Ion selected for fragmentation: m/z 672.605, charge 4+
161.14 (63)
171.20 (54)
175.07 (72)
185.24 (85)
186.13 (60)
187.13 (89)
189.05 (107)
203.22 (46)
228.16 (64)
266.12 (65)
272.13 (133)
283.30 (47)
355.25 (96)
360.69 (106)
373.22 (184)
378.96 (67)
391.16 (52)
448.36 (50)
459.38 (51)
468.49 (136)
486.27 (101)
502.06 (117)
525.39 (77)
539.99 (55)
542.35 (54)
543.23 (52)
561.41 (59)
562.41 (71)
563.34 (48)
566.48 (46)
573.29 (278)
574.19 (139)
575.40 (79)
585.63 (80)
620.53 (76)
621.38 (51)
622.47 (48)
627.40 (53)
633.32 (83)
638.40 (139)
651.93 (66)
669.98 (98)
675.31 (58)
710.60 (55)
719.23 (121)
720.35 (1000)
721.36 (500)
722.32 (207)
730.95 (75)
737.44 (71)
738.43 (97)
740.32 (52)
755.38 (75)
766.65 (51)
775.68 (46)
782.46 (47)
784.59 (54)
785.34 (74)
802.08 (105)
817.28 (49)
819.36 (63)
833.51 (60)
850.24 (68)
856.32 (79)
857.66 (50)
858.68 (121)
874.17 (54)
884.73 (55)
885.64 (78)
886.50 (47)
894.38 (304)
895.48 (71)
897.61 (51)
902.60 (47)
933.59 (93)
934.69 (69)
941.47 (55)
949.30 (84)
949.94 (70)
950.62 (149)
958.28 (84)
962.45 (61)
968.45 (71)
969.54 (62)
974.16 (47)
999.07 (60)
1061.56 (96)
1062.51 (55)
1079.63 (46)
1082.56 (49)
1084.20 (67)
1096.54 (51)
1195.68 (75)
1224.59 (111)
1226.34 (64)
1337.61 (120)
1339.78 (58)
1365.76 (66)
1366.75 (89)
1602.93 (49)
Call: STTTIGLVQALGAHLYQNVFAC(nem)VR 0.99
Modified residues: N-ethylmaleimide on C22
Formula: C120H191N33O35S
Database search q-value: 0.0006
Taxon: Homo sapiens
Measured neutral mass: 2686.391 Da
Residues the ladder does not order: S1-T2, I5-G6, L7-V8, G12-H14, A21-V23
Ions assigned: y1 = 175.07; y4 = 573.29; y5 = 720.35; y5^2 = 360.69; y6 = 819.36; y7 = 933.59; y8 = 1061.56; y9 = 1224.59; y10 = 1337.61; y13 = 1602.93; y13^2 = 802.08; y14^2 = 858.68; y15^2 = 894.38; y16^2 = 958.28; b2 = 189.05; b4 = 391.16; b6 = 561.41; b3-18 = 272.13; b4-18 = 373.22; b5-18 = 486.27; b13-18 = 1195.68; a2 = 161.14; y4 iso1 = 574.19; y5 iso1 = 721.36; y7 iso1 = 934.69; y8 iso1 = 1062.51

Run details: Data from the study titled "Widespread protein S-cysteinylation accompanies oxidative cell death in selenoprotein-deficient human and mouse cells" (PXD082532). The study's record names Homo sapiens and Mus musculus. Conditions of this sample: extract: in-gel tryptic digest. The sample was digested using trypsin. These are HCD spectra acquired on Orbitrap Fusion Lumos. The fragment scans are low resolution (about ±0.5 m/z).